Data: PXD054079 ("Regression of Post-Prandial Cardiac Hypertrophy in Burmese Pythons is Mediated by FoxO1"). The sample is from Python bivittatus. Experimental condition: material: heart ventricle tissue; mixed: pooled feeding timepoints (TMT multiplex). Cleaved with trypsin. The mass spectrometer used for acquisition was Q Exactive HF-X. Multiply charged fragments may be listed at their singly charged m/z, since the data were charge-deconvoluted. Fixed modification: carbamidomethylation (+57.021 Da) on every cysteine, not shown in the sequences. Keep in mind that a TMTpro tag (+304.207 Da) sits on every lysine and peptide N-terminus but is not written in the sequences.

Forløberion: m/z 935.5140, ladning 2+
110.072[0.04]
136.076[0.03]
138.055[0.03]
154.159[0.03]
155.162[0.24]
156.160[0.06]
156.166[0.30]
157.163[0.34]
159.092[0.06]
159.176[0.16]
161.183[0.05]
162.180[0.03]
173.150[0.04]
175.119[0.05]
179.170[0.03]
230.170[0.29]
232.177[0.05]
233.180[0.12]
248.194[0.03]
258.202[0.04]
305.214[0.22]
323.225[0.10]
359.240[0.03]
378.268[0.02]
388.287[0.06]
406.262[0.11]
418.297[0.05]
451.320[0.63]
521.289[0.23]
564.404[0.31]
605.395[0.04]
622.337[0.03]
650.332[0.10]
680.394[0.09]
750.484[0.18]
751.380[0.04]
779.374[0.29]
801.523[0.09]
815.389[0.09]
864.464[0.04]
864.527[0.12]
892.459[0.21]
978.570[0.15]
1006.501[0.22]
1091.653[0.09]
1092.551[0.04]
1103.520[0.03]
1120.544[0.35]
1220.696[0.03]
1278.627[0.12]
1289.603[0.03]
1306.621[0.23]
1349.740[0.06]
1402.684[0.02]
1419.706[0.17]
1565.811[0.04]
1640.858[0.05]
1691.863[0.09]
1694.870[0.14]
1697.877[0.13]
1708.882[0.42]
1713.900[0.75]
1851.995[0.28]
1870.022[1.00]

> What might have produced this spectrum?
TDEELNNWLK (prob. 0.99)

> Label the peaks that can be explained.
451.320: y1, 564.404: y2, 750.484: y3, 864.527: y4, 978.570: y5, 1091.653: y6, 1220.696: y7, 1349.740: y8, 406.262: b1, 521.289: b2, 650.332: b3, 779.374: b4, 892.459: b5, 1006.501: b6, 1120.544: b7, 1306.621: b8, 1419.706: b9, 1103.520: b7-NH3, 1289.603: b8-NH3, 1402.684: b9-NH3, 378.268: a1, 622.337: a3, 751.380: a4, 864.464: a5, 1092.551: a7, 1278.627: a8, 1870.022: precursor, 159.092: Imm-W, 305.214: whole tag

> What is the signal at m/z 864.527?
That's y4 at m/z 864.527, in other words the last 4 residues (NWLK), charge 1+.